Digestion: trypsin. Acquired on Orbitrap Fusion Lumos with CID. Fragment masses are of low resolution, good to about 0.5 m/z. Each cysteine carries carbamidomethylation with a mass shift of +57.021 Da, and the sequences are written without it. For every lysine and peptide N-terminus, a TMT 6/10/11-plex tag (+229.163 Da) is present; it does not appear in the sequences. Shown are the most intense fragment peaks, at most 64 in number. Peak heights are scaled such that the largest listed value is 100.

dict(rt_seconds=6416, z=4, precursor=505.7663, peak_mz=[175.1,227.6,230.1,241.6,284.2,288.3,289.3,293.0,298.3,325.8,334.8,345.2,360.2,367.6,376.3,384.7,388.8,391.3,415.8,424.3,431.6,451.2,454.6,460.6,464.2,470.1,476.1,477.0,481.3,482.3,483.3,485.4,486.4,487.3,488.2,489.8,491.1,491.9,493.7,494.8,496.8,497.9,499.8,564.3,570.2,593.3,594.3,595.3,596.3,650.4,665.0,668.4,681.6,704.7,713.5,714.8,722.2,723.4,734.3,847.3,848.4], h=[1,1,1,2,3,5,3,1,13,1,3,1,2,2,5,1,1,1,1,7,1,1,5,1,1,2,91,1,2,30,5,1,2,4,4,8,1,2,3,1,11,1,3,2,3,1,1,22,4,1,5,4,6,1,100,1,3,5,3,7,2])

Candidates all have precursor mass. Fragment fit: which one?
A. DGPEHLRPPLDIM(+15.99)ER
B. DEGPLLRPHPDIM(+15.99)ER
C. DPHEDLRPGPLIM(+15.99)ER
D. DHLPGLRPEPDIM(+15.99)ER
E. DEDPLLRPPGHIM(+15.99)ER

Option D: DHLPGLRPEPDIM(+15.99)ER. The b and y ion matches total 6 for A, 8 for B, 8 for C, 16 for D and 6 for E.

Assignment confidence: confident, 99%
Assignments:
* 665.0 = y11++
* 713.5 = y12++
* 476.1 = y12+++
* 482.3 = b2+
* 241.6 = b2++
* 595.3 = b3+
* 298.3 = b3++
* 483.3 = b2+ isotope
* 596.3 = b3+ isotope